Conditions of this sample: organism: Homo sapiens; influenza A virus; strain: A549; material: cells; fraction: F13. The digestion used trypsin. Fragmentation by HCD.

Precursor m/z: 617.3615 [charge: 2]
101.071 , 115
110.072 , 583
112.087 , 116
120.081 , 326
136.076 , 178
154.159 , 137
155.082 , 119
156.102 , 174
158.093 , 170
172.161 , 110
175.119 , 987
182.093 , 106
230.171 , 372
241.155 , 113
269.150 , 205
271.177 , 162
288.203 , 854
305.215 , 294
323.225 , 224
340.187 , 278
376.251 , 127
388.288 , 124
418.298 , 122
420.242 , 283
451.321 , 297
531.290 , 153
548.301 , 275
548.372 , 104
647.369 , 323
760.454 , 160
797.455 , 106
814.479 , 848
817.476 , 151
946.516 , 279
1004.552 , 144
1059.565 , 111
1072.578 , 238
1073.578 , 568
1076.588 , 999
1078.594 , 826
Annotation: 101.071: Q immonium, 112.087: R-NH3 immonium, 158.093: y1-NH3, 175.119: y1, 271.177: y2-NH3, 288.203: y2, 305.215: whole tag, 420.242: b1, 548.301: b2, 647.369: b3, 760.454: b4, 797.455: y7-NH3, 814.479: y7, 817.476: b5, 946.516: b6
ID: [+304.2071]-DQVLGELR
How sure: 99%
Alternative assignments: none in contention
Mods: a TMTpro tag on the N-terminus | Molecular formula: C47[13C]7H93N13[15N]2O17 | Monoisotopic mass: 1232.7049 Da | Share of listed intensity explained: 43% | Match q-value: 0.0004 | Protein: Zinc finger HIT domain-containing protein 2 (ZNHIT2, Q9UHR6) | Position in protein: 48-55